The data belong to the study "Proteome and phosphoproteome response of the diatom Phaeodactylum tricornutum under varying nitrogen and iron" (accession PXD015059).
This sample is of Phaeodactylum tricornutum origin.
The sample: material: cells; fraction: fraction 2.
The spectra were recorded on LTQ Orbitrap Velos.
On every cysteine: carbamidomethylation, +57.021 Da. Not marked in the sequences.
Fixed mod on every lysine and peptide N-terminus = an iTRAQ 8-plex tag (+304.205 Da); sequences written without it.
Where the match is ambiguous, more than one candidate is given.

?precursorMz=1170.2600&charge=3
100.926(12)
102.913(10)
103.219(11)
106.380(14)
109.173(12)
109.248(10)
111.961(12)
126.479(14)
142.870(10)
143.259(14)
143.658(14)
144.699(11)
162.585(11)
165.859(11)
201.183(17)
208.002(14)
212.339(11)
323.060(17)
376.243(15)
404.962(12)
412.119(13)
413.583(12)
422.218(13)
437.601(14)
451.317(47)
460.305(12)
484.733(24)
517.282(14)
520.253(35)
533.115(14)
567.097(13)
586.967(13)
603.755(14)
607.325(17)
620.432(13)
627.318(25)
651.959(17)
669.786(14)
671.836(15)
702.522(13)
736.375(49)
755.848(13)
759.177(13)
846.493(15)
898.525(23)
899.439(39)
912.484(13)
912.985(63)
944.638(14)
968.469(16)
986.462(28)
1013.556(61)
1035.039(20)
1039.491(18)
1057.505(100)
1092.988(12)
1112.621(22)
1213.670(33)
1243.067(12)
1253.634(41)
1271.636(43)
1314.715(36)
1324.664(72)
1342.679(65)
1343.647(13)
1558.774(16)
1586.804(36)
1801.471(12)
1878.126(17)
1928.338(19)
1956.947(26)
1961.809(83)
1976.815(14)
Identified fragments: 451.32 y1, 898.53 y5, 1013.56 y6, 1112.62 y7, 1213.67 y8, 1314.72 y9, 376.24 b1, 607.33 b4, 736.38 b5, 899.44 b6, 986.46 b7, 1057.51 b8, 1271.64 b10, 1342.68 b11, 1586.80 b13, 912.99 y15-98^2, 1035.04 y17-98^2, 968.47 b7-18, 1039.49 b8-18, 1253.63 b10-18, 1324.66 b11-18
Rank 1: ASSGEYSALTAPFPSTGS(+79.97)VTTVDSNFVK
Certainty: very low
Alternative assignments: ASSGEYSALTAPFPS(+79.97)TGSVTTVDSNFVK - very low; ASSGEYSALTAPFPST(+79.97)GSVTTVDSNFVK - very low
Measured neutral mass: 3507.758 Da